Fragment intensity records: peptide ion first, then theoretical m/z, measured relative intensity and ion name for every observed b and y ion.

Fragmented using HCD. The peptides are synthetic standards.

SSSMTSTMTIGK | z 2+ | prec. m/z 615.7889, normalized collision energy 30
[
ion 147.11: 9 y1;
ion 175.07: 24 b2;
ion 204.13: 31 y2;
ion 262.10: 19 b3;
ion 317.22: 16 y3;
ion 393.14: 1 b4;
ion 418.27: 18 y4;
ion 494.19: 2 b5;
ion 549.31: 12 y5;
ion 650.35: 20 y6;
ion 737.39: 54 y7;
ion 838.43: 100 y8;
ion 969.47: 29 y9;
ion 1056.51: 38 y10
]

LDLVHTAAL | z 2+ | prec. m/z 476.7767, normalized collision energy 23
[
ion 132.10: 64 y1;
ion 203.14: 33 y2;
ion 229.12: 47 b2;
ion 342.20: 10 b3;
ion 362.72: 3 y7++;
ion 375.22: 3 y4;
ion 375.71: 10 b7++;
ion 411.23: 23 b8++;
ion 441.27: 2 b4;
ion 512.28: 17 y5;
ion 578.33: 5 b5;
ion 611.35: 24 y6;
ion 679.38: 6 b6;
ion 724.44: 62 y7;
ion 750.41: 33 b7;
ion 821.45: 100 b8;
ion 839.46: 50 y8
]

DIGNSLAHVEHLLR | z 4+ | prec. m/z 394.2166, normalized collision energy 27
[
ion 175.12: 8 y1;
ion 229.12: 26 b2;
ion 269.68: 13 y4++;
ion 288.20: 13 y2;
ion 301.84: 5 y7+++;
ion 325.52: 5 y8+++;
ion 363.22: 5 y9+++;
ion 383.73: 10 y6++;
ion 392.23: 10 y10+++;
ion 401.29: 15 y3;
ion 430.24: 5 y11+++;
ion 449.25: 15 y12+++;
ion 452.26: 64 y7++;
ion 487.78: 100 y8++;
ion 538.35: 13 y4;
ion 544.32: 38 y9++;
ion 587.84: 92 y10++;
ion 644.86: 3 y11++;
ion 667.39: 26 y5;
ion 673.37: 3 y12++;
ion 766.46: 31 y6;
ion 903.52: 3 y7;
ion 974.55: 3 y8
]

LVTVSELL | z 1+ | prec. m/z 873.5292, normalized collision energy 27
[
ion 132.10: 11 y1;
ion 213.16: 23 b2;
ion 245.19: 15 y2;
ion 314.21: 36 b3;
ion 413.28: 31 b4;
ion 500.31: 25 b5;
ion 560.33: 17 y5;
ion 629.35: 80 b6;
ion 661.38: 26 y6;
ion 742.43: 100 b7;
ion 760.45: 16 y7
]

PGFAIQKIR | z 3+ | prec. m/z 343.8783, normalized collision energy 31
[
ion 155.08: 29 b2;
ion 175.12: 50 y1;
ion 208.65: 2 y3++;
ion 272.68: 3 y4++;
ion 288.20: 56 y2;
ion 302.15: 74 b3;
ion 329.22: 9 y5++;
ion 364.74: 17 y6++;
ion 373.19: 100 b4;
ion 416.30: 88 y3;
ion 438.28: 11 y7++;
ion 466.79: 22 y8++;
ion 486.27: 10 b5;
ion 544.36: 88 y4;
ion 657.44: 35 y5;
ion 728.48: 50 y6
]

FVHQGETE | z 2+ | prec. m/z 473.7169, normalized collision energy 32
[
ion 148.06: 100 y1;
ion 247.14: 2 b2;
ion 249.11: 54 y2;
ion 349.67: 5 b6++;
ion 384.20: 45 b3;
ion 512.26: 17 b4;
ion 563.23: 4 y5;
ion 569.28: 17 b5;
ion 698.33: 43 b6;
ion 700.29: 8 y6;
ion 799.37: 8 b7
]

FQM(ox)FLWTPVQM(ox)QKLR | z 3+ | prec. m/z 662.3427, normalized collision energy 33
[
ion 175.12: 18 y1;
ion 276.13: 64 b2;
ion 288.20: 9 y2;
ion 410.23: 5 y6++;
ion 416.30: 8 y3;
ion 423.17: 30 b3;
ion 459.76: 7 y7++;
ion 508.29: 100 y8++;
ion 544.36: 10 y4;
ion 558.81: 35 y9++;
ion 570.24: 9 b4;
ion 651.85: 19 y10++;
ion 683.32: 10 b5;
ion 691.39: 14 y5;
ion 708.40: 12 y11++;
ion 781.93: 9 y12++;
ion 819.45: 30 y6;
ion 855.45: 6 y13++;
ion 869.40: 3 b6;
ion 918.52: 8 y7;
ion 970.45: 2 b7;
ion 1015.57: 84 y8;
ion 1116.62: 24 y9;
ion 1302.70: 16 y10;
ion 1415.78: 2 y11
]